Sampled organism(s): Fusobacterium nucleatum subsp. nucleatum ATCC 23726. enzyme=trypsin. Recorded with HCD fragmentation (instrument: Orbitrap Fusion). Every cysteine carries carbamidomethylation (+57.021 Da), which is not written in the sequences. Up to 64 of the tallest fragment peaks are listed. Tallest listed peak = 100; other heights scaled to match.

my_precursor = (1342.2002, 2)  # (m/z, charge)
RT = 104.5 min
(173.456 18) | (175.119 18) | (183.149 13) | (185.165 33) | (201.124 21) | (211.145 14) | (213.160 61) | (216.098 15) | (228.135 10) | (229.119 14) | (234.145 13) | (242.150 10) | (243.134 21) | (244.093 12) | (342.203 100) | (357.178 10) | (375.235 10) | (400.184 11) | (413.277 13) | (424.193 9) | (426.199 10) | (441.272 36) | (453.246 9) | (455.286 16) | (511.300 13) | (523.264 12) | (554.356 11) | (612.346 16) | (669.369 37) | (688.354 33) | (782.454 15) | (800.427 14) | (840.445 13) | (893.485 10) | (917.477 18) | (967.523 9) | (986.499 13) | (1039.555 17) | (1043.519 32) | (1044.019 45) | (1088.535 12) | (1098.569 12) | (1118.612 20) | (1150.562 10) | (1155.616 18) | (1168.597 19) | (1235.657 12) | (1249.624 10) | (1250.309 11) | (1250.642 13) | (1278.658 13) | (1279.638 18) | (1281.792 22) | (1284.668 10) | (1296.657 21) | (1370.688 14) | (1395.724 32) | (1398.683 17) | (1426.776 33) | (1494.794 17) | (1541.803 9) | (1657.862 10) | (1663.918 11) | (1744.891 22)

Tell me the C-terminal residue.
K (lysine).

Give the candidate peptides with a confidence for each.
VLEVLGNDVSYVVQEEQLGTGHAVK [very high, 99%]

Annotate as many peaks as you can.
185.165 is a2, 201.124 is EV-CO internal, 213.160 is b2, 216.098 is GTG internal, 228.135 is VQ internal, 229.119 is EV internal, 242.150 is QL internal, 243.134 is LE internal, 342.203 is b3, 357.178 is VQE internal, 400.184 is LGND internal, 413.277 is a4, 441.272 is b4, 455.286 is LEVL internal, 511.300 is y5, 554.356 is b5, 612.346 is y6, 669.369 is y7, 782.454 is y8, 840.445 is b8, 893.485 is y9-NH3, 1039.555 is y10, 1168.597 is y11, 1279.638 is y12-NH3, 1296.657 is y12, 1395.724 is y13, 1494.794 is y14, 1657.862 is y15, 1744.891 is y16

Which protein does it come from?
Bifunctional protein GlmU (glmU, Q8RHM3), residues 57 to 81.